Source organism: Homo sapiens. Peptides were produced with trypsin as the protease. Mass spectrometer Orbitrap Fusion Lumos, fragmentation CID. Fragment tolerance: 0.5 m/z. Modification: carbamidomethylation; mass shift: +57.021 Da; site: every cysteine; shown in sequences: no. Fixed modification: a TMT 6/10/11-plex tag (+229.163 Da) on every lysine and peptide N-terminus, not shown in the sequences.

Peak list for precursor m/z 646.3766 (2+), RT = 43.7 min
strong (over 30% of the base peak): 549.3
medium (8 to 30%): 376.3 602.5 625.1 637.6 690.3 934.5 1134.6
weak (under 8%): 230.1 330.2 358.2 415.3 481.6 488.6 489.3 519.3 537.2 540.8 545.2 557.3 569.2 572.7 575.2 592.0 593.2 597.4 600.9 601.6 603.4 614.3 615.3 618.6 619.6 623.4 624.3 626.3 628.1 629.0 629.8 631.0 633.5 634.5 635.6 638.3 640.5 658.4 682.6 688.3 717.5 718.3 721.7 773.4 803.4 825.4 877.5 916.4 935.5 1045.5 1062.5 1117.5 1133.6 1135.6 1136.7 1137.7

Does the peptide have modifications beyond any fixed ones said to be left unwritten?
No reportable modification.

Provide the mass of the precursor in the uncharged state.
1290.739 Da, where the mass equals 2 times (m/z − 1.00728).

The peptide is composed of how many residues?
7 amino acid residues.

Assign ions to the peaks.
b4 = 690.3, y3 = 602.5, y6 = 934.5, prec-18(2+) = 637.6, y1 = 376.3, b6 = 916.4, y2 = 489.3, b1 = 358.2, b5 = 803.4, y4 = 717.5, a1 = 330.2, y3 13C = 603.4, y6 13C = 935.5, y4 13C = 718.3

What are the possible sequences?
QGCDILK (almost certain, 99%)